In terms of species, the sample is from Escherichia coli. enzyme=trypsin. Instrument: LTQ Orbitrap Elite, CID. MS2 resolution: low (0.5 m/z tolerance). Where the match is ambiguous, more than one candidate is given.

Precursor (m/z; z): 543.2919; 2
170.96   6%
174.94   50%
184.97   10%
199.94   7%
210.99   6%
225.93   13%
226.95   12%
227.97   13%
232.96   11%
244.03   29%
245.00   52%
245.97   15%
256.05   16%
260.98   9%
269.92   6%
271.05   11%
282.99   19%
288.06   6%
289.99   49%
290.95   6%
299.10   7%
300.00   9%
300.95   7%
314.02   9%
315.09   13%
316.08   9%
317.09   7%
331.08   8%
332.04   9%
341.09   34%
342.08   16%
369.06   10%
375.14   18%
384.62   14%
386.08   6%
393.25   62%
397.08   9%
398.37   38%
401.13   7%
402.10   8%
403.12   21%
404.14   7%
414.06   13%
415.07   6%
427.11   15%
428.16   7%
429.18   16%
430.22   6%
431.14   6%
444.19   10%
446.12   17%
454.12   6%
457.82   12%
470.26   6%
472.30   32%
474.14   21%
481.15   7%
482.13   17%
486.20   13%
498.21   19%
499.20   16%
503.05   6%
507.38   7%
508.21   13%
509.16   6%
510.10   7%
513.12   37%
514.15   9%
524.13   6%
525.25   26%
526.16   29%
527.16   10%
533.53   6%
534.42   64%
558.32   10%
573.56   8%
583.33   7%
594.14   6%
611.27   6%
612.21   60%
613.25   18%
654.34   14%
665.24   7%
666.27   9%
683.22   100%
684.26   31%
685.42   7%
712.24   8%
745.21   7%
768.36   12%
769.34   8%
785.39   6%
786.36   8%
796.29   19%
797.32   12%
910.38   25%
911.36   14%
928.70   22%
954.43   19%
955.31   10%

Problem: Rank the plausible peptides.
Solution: AAFLAVDNHK
Estimated probability: 0.99
Could also be: nothing close

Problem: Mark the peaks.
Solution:
513.12: y(4)
612.21: y(5)
683.22: y(6)
796.29: y(7)
472.30: y(8)^2+
289.99: b(3)
403.12: b(4)
474.14: b(5)
594.14: y(5)-H2O
665.24: y(6)-H2O
375.14: a(4)
534.42: parent-H2O^2+
404.14: b(4) 13C
514.15: y(4) 13C
613.25: y(5) 13C
684.26: y(6) 13C
797.32: y(7) 13C

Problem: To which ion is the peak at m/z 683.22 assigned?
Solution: It is y(6) at m/z 683.22: the last 6 residues (AVDNHK), charge 1+.

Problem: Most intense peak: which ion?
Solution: The m/z 683.22 peak is y(6), meaning the last 6 residues (AVDNHK), charge 1+.

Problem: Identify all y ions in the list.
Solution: y4, y5, y6, y7 and y8.

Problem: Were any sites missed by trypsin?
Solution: Missed sites: 0.